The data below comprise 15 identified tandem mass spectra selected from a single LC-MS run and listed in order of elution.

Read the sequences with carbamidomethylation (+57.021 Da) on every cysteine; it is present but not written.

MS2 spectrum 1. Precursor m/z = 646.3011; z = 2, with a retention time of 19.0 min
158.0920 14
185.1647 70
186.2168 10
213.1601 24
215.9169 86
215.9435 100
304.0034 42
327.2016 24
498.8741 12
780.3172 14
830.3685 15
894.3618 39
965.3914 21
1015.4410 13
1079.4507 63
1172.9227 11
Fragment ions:
m/z 780.3172: y7+
m/z 894.3618: y8+ +N
m/z 965.3914: y9+ +A
m/z 1079.4507: y10+ +N
m/z 213.1601: b2+ +VL
m/z 327.2016: b3+ +N
m/z 830.3685: y8-CH4SO+
m/z 1015.4410: y10-CH4SO+
m/z 185.1647: a2+
Candidate: VLNANNDAAM(+15.99)DK
Reliability: 90%
Intensity explained: 51%
Bonds covered: 4 of 11
Protein match: Leucine-rich PPR motif-containing protein, mitochondrial (lrpprc, A0A8N1TT16)
Position in protein: 1262-1273
Taxon: Danio rerio

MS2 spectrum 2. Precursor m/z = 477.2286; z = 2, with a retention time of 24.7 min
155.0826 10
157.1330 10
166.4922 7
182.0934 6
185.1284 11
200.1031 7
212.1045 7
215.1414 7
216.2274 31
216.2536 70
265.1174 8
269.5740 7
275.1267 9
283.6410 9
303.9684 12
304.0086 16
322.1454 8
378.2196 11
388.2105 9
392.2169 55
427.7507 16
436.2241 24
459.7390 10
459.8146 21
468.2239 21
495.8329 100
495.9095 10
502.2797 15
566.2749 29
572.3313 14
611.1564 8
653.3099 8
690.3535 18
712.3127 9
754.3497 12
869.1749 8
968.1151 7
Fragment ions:
m/z 566.2749: y4+
m/z 283.6410: y4++
m/z 653.3099: y5+ +S
m/z 754.3497: y6+ +T
m/z 200.1031: b2+ +QA
m/z 502.2797: y4-CH4SO+
m/z 275.1267: y4-NH3++
m/z 690.3535: y6-CH4SO+
m/z 182.0934: b2-H2O+
m/z 468.2239: p-H2O++
Candidate: QATSPM(+15.99)FR
Reliability: 90%
Intensity explained: 21%
Bonds covered: 3 of 7
Protein match: glycine hydroxymethyltransferase (shmt2, A9LDD9)
Position in protein: 329-336
Taxon: Danio rerio

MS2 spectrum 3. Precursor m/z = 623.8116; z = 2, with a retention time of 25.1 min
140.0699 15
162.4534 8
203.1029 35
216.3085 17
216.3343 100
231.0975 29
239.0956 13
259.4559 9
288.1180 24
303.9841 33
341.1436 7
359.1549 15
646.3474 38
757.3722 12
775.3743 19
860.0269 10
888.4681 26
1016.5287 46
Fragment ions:
m/z 646.3474: y6+
m/z 775.3743: y7+ +E
m/z 888.4681: y8+ +I
m/z 1016.5287: y10+ +GA
m/z 231.0975: b2+ +TE
m/z 288.1180: b3+ +G
m/z 359.1549: b4+ +A
m/z 757.3722: y7-H2O+
m/z 341.1436: b4-H2O+
m/z 203.1029: a2+
Candidate: TEGAIEPTETAK
Reliability: 90%
Intensity explained: 55%
Bonds covered: 5 of 11
Protein match: glutaminase (glsb, A0A8N7TDH1)
Position in protein: 72-83
Taxon: Danio rerio

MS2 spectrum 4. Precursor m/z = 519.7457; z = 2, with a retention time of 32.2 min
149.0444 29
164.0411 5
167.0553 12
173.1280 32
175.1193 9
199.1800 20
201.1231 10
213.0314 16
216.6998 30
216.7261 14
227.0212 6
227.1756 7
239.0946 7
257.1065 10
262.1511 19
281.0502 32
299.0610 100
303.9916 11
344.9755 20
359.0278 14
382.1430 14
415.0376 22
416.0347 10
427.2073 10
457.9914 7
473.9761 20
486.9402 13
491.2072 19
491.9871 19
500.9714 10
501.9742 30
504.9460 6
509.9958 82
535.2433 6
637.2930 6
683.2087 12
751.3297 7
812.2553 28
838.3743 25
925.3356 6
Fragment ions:
m/z 175.1193: y1+ +R
m/z 637.2930: y5+
m/z 751.3297: y6+ +N
m/z 838.3743: y7+ +S
m/z 201.1231: b2+ +SL
m/z 173.1280: a2+
Candidate: SLSNEDFAR
Reliability: 90%
Intensity explained: 12%
Bonds covered: 4 of 8
Protein match: Spliceosome associated factor 3, U4/U6 recycling protein (sart3, B3DJT0)
Position in protein: 938-946
Taxon: Danio rerio

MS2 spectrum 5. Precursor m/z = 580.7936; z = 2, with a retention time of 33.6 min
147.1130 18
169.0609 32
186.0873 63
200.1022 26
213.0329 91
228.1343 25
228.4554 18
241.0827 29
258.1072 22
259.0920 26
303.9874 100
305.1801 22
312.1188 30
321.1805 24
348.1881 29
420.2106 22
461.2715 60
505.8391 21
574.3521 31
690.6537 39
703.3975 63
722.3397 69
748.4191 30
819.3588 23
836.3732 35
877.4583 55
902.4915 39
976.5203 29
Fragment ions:
m/z 147.1130: y1+ +K
m/z 348.1881: y3+ +NS
m/z 461.2715: y4+ +L
m/z 574.3521: y5+ +I
m/z 703.3975: y6+ +E
m/z 902.4915: y8+ +AQ
m/z 259.0920: b2+ +EE
m/z 241.0827: b2-H2O+
m/z 312.1188: b3-H2O+
Candidate: EEAQEILNSK
Reliability: 99%
Intensity explained: 30%
Bonds covered: 6 of 9
Protein match: MICOS complex subunit MIC60 (immt, Q6PFS4)
Position in protein: 508-517
Taxon: Danio rerio

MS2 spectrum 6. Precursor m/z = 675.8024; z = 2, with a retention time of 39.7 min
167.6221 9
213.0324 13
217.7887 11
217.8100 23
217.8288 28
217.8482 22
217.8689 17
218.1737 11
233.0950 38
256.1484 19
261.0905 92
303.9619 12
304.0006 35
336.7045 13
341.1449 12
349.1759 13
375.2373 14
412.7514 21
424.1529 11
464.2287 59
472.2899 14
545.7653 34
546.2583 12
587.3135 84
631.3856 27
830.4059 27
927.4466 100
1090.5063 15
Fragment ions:
m/z 375.2373: y3+ +TVR
m/z 587.3135: y5+ +PD
m/z 830.4059: y8+ +GAD
m/z 927.4466: y9+ +P
m/z 464.2287: y9++
m/z 1090.5063: y10+ +Y
m/z 545.7653: y10++
m/z 261.0905: b2+ +ME
m/z 424.1529: b3+ +Y
m/z 233.0950: a2+
m/z 341.1449: internal PGAD
Candidate: MEYPGADPDTVR
Reliability: 90%
Intensity explained: 62%
Bonds covered: 5 of 11
Protein match: Retinol dehydrogenase 8 (rdh8a, Q6PC70)
Position in protein: 206-217
Taxon: Danio rerio

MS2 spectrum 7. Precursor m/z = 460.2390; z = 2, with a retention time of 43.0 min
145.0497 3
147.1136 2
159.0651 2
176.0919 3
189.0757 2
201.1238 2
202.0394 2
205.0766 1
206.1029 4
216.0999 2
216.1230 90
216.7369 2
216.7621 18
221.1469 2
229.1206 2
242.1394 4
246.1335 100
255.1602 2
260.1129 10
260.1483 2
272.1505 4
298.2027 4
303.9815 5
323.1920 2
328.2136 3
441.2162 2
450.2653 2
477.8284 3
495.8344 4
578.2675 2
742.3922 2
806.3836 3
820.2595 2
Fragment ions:
m/z 147.1136: y1+ +K
m/z 441.2162: y3+ +FM(+15.99)
m/z 578.2675: y4+ +H
m/z 806.3836: y6+ +DL
m/z 229.1206: b2+ +ID
m/z 742.3922: y6-CH4SO+
m/z 201.1238: a2+
Candidate: IDLHFM(+15.99)K
Reliability: 90%
Intensity explained: 5%
Bonds covered: 5 of 6

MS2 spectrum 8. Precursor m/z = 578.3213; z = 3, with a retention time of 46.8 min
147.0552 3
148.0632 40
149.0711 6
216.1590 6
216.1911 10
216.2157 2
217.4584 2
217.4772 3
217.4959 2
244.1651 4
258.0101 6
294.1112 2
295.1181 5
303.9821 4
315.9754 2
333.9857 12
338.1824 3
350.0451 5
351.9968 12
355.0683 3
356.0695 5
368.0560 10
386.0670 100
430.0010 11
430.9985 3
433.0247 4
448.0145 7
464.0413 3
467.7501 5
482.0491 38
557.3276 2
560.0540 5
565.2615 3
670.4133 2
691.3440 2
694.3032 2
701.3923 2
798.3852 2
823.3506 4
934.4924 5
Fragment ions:
m/z 244.1651: y2+ +PK
m/z 934.4924: y8+
m/z 467.7501: y8++
m/z 557.3276: b5+
m/z 670.4133: b6+ +I
Candidate: KLVSEIEPEVHEVPK
Reliability: 90%
Intensity explained: 5%
Bonds covered: 4 of 14
Protein match: RD3 domain-containing protein (wu:fk56e01, A3KNK2)
Position in protein: 104-118
Taxon: Danio rerio

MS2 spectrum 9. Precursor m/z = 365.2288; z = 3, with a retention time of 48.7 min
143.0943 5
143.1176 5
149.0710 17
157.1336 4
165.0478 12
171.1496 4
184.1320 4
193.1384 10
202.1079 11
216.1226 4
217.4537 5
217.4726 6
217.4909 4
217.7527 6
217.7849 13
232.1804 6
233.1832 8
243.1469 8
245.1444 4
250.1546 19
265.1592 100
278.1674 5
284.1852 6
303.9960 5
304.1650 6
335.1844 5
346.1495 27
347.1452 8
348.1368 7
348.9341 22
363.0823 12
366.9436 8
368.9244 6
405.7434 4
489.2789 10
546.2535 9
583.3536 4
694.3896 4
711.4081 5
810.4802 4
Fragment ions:
m/z 583.3536: y5+
m/z 711.4081: y6+ +Q
m/z 810.4802: y7+ +V
m/z 405.7434: y7++
m/z 694.3896: y6-NH3+
m/z 157.1336: a2+
Candidate: LAVVQLHVSK
Reliability: 90%
Intensity explained: 6%
Bonds covered: 3 of 9
Protein match: Omega-amidase NIT2 (nit2, Q4VBV9)
Position in protein: 6-15
Taxon: Danio rerio

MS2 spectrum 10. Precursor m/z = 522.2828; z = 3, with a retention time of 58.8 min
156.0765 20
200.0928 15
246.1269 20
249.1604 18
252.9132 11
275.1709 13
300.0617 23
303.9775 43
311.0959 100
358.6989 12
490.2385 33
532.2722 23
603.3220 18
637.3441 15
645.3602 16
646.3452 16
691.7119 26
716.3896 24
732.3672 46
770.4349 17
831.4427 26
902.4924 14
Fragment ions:
m/z 275.1709: y2+ +QK
m/z 532.2722: y4+ +EQ
m/z 645.3602: y5+ +L
m/z 716.3896: y6+ +A
m/z 358.6989: y6++
m/z 490.2385: b4-H2O+
m/z 603.3220: b5-H2O+
m/z 732.3672: b6-H2O+
m/z 831.4427: b7-H2O+
Candidate: EQIHIEVALEQQK
Reliability: 90%
Intensity explained: 38%
Bonds covered: 4 of 12
Protein match: MICOS complex subunit MIC60 (immt, Q6PFS4)
Position in protein: 427-439
Taxon: Danio rerio

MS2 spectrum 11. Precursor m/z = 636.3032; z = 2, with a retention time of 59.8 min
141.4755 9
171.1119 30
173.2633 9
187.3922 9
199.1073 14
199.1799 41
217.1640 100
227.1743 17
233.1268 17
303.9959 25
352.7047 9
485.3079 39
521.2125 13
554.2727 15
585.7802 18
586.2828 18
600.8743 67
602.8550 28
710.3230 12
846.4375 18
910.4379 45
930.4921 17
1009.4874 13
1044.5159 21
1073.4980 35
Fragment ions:
m/z 710.3230: y6+
m/z 910.4379: y8+ +SI
m/z 1073.4980: y9+ +Y
m/z 585.7802: y10++ +P
m/z 199.1073: b2+ +TP
m/z 846.4375: y8-CH4SO+
m/z 171.1119: a2+
m/z 586.2828: y10++ iso1
Candidate: TPYSIM(+15.99)FGPDK
Reliability: 90%
Intensity explained: 30%
Bonds covered: 4 of 10
Protein match: Calmegin (clgn, Q08BY9)
Position in protein: 184-194
Taxon: Danio rerio

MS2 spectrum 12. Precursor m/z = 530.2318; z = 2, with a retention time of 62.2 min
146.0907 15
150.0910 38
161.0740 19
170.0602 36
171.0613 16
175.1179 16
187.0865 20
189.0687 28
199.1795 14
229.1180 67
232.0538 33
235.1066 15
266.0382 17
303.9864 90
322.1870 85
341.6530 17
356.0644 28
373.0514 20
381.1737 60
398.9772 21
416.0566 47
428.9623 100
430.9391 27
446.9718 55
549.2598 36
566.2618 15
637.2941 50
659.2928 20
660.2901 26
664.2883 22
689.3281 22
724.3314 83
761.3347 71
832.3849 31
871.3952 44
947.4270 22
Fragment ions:
m/z 175.1179: y1+ +R
m/z 322.1870: y2+ +F
m/z 566.2618: y4+ +ED
m/z 637.2941: y5+ +A
m/z 724.3314: y6+ +S
m/z 871.3952: y7+ +F
m/z 189.0687: b2+ +GM
m/z 171.0613: b2-H2O+
m/z 161.0740: a2+
Candidate: GMFSAEDFR
Reliability: 99%
Intensity explained: 27%
Bonds covered: 6 of 8
Protein match: V-type proton ATPase subunit F (atp6v1f, Q6DRK0)
Position in protein: 111-119
Taxon: Danio rerio

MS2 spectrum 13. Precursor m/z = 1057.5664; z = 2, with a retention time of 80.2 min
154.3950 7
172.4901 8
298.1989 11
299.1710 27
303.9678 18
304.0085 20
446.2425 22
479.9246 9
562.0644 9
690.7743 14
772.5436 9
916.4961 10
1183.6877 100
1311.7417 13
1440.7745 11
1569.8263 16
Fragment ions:
m/z 1183.6877: y12+
m/z 1311.7417: y13+ +Q
m/z 1440.7745: y14+ +E
m/z 1569.8263: y15+ +E
m/z 299.1710: b3+ +AVQ
m/z 446.2425: b4+ +F
Candidate: AVQFVEEQPGLVQTGLGSVR
Reliability: 90%
Intensity explained: 62%
Bonds covered: 6 of 19
Protein match: MICOS complex subunit (apool, Q58EI3)
Position in protein: 50-69
Taxon: Danio rerio

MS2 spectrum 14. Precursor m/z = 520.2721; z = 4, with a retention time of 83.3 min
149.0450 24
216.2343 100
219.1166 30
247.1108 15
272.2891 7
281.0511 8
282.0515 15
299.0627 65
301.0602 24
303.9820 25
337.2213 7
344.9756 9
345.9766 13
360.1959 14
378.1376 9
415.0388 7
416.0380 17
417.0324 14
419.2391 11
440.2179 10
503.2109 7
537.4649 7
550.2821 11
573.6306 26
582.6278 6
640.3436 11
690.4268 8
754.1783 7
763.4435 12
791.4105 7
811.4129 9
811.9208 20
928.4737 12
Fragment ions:
m/z 419.2391: y3+ +PFR
m/z 550.2821: y4+ +M
m/z 791.4105: y6+ +LQ
m/z 928.4737: y7+ +H
m/z 640.3436: y10++ +IHT
m/z 811.4129: y14++
m/z 573.6306: y15+++ +P
m/z 247.1108: b2+ +M(+15.99)V
m/z 360.1959: b3+ +I
m/z 219.1166: a2+
Candidate: M(+15.99)VIPGGIDIHTHLQMPFR
Reliability: 90%
Intensity explained: 26%
Bonds covered: 8 of 17
Protein match: Dihydropyrimidinase-related protein 3 (dpysl3, Q52PJ5)
Position in protein: 64-81
Taxon: Danio rerio

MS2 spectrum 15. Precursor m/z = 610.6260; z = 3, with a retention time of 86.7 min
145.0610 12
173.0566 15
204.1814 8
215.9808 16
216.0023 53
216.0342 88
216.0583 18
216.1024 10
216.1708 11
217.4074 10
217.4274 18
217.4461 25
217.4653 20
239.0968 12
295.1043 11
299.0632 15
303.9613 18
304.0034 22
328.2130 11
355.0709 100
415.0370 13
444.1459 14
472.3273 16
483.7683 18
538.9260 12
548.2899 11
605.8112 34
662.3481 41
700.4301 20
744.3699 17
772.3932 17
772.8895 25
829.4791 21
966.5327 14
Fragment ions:
m/z 472.3273: y4+
m/z 700.4301: y6+ +LD
m/z 829.4791: y7+ +E
m/z 966.5327: y8+ +H
m/z 483.7683: y8++
m/z 548.2899: y9++ +E
m/z 605.8112: y10++ +D
m/z 662.3481: y11++ +I
m/z 772.3932: y13++ +GY
m/z 173.0566: b2+ +DG
m/z 145.0610: a2+
m/z 772.8895: y13++ iso1
Candidate: DGNGYIDEHELDALLR
Reliability: 99%
Intensity explained: 32%
Bonds covered: 9 of 15
Protein match: Calbindin 2, (Calretinin) (calb2b, Q6PC56)
Position in protein: 208-223
Taxon: Danio rerio

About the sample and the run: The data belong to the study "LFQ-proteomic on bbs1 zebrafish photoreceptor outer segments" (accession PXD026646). Source organism: Danio rerio. Outer segments isolated from dissected retinae, sucrose gradient enrichment, iST kit digestion (trypsin), iRT spike-in; nanoLC C18 (M-Class) on Q Exactive HF-X, DDA top20 HCD, label-free quantification. The sample: material: photoreceptor outer segments (retina); genotype: wild type sibling; time: adult, 5 months; extract: sucrose gradient enriched outer segments. The sample was digested using trypsin. These are HCD spectra.